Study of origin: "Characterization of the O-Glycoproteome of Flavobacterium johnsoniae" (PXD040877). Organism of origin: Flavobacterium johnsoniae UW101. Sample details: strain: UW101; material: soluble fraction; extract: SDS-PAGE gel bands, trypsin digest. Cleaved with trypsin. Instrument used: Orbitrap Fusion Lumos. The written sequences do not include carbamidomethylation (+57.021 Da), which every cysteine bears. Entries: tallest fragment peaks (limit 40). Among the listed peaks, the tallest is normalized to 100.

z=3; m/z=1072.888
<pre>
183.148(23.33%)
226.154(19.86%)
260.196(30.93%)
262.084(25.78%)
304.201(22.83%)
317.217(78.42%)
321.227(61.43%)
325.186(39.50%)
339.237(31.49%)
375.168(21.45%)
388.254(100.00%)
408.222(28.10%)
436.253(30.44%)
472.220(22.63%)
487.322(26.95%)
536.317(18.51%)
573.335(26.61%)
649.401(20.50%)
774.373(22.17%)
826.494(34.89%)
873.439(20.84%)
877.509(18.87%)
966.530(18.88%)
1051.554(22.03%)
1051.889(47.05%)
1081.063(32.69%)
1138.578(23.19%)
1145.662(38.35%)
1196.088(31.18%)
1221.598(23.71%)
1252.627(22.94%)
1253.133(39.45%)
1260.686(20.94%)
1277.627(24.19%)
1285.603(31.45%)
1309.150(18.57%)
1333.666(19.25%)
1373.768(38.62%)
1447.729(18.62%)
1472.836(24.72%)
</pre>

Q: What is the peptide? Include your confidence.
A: KPLNM[+15.9949]ILDDGGDLTNMVIDRYPELVAGIK (secure)

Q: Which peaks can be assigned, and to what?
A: 260.196 is y2; 317.217 is y3; 388.254 is y4; 487.322 is y5; 1145.662 is y10; 573.335 is y10++; 1260.686 is y11; 1373.768 is y12; 1472.836 is y13; 966.530 is y17++; 1081.063 is y20++; 1138.578 is y21++; 1252.627 is y23++; 226.154 is b2; 339.237 is b3; 1285.603 is b12; 1196.088 is b21++; 321.227 is b3-H2O; 436.253 is b4-NH3; 536.317 is b5-CH4SO; 649.401 is b6-CH4SO; 877.509 is b8-CH4SO; 1221.598 is b12-CH4SO; 1051.554 is parent-CH4SO+++; 262.084 is int. NM[+15.9949]; 325.186 is int. PLN; 375.168 is int. LNM[+15.9949]; 472.220 is int. PLNM[+15.9949]; 1051.889 is parent-CH4SO+++ iso1; 1253.133 is y23++ iso1

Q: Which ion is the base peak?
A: The signal at m/z 388.254 is annotated y4: the last 4 residues (AGIK), charge 1+.

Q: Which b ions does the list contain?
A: b2, b3, b12 and b21.